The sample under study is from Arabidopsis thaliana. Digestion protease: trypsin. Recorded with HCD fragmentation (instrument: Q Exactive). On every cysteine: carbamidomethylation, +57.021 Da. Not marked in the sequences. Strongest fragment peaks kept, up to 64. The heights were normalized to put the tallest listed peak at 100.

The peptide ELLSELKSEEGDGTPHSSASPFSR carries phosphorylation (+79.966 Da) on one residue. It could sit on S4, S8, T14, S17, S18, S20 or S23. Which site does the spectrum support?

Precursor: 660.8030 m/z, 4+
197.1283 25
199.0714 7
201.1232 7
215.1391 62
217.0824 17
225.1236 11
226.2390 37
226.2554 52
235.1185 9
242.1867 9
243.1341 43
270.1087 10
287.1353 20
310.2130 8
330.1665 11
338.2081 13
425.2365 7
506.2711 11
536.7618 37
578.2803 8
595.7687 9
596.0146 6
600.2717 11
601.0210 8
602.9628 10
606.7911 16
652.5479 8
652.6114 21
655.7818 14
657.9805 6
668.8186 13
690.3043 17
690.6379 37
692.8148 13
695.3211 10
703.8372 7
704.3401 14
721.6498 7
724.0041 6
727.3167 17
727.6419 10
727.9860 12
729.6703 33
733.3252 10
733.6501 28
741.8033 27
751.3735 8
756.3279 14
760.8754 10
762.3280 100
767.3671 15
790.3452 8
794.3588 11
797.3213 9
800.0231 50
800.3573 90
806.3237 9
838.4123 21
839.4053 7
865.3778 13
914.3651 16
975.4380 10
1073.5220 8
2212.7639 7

Fits T14, not S17: y10(2+) at 536.7618 and y8 at 838.4123. ion(s): y10(2+) at 536.7618, y7 at 751.3735 and y8 at 838.4123 | fits: T14 | does not fit: S18. T14 accounts for y12(2+) at 655.7818, y14(2+) at 741.8033 and y15(2+) at 806.3237, which S8 cannot do. Assigned site T14: ELLSELKSEEGDGT(ph)PHSSASPFSR.

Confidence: 99%
Fragment matches: 506.2711 is y4, 751.3735 is y7, 838.4123 is y8, 536.7618 is y10(2+), 655.7818 is y12(2+), 741.8033 is y14(2+), 806.3237 is y15(2+), 914.3651 is y17(2+), 652.6114 is y18(3+), 690.3043 is y19(3+), 733.3252 is y20(3+), 762.3280 is y21(3+), 800.0231 is y22(3+), 600.2717 is y22(4+), 243.1341 is b2, 578.2803 is y11-98(2+), 606.7911 is y12-98(2+), 692.8148 is y14-98(2+), 797.3213 is y15-18(2+), 865.3778 is y17-98(2+), 225.1236 is b2-18, 338.2081 is b3-18, 425.2365 is b4-18, 215.1391 is a2, 199.0714 is internal SE-18, 201.1232 is internal LS, 217.0824 is internal SE, 235.1185 is internal PH, 242.1867 is internal LK, 330.1665 is internal LSE, 690.6379 is y19(3+) iso1, 800.3573 is y22(3+) iso1